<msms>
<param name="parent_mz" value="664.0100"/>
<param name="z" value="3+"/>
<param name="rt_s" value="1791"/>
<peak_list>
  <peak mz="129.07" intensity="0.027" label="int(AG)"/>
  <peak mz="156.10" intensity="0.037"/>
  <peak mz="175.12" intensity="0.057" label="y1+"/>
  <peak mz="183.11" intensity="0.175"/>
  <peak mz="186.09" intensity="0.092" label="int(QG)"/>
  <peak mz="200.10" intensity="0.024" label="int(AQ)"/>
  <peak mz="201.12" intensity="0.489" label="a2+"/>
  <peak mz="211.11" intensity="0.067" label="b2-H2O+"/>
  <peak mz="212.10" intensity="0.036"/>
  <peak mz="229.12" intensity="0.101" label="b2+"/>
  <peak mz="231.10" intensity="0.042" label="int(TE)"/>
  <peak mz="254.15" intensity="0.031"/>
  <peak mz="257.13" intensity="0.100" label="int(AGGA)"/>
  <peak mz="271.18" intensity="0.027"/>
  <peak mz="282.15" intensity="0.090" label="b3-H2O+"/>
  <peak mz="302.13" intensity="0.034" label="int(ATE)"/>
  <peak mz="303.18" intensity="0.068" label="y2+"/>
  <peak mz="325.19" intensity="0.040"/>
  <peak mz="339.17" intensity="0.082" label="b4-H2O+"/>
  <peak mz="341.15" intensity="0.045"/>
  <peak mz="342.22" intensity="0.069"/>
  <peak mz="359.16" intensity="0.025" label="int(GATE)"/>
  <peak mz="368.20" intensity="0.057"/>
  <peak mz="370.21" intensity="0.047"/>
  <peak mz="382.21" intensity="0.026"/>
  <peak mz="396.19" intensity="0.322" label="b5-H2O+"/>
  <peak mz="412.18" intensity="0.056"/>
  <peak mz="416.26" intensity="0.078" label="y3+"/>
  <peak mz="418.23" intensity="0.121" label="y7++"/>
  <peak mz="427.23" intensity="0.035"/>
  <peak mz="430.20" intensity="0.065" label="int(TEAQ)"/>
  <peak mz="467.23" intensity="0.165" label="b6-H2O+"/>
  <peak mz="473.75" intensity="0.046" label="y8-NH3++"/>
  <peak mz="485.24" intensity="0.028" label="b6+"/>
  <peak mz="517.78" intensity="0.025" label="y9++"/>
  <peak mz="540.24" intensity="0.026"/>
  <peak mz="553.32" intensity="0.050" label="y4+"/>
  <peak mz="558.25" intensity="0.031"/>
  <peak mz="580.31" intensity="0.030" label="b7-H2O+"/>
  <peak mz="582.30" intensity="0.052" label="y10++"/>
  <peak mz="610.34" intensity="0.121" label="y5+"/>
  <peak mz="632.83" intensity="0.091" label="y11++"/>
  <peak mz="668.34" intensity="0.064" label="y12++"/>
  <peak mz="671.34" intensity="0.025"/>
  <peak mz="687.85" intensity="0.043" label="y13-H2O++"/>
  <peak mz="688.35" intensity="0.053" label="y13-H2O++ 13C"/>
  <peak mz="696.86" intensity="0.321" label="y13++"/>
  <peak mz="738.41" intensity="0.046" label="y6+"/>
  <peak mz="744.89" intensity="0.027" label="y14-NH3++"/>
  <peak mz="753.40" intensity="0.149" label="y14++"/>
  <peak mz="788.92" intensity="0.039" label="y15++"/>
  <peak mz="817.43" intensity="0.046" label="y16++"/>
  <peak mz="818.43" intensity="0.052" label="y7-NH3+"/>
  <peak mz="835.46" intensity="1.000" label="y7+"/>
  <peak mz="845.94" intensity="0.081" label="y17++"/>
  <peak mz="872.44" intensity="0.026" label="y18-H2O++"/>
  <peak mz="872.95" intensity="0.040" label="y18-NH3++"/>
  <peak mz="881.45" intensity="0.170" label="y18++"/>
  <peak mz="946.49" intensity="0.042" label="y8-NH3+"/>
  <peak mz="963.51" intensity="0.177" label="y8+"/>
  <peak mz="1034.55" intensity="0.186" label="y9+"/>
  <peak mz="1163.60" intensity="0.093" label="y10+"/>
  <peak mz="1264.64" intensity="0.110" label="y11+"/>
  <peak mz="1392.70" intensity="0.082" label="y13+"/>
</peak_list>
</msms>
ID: Q[Deamidated]VAGGALGATEAQPQGHLQR (confidence 99%)
Mods: deamidation on Q1
Molecular formula: C83H136N28O29
Theoretical neutral mass: 1989.0028 Da
Share of listed intensity explained: 88%
Protein match: Class A basic helix-loop-helix protein 15 (BHLHA15, Q7RTS1)
Measured neutral mass: 1989.008 Da

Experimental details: Sample from Homo sapiens. Fragmentation mode: HCD.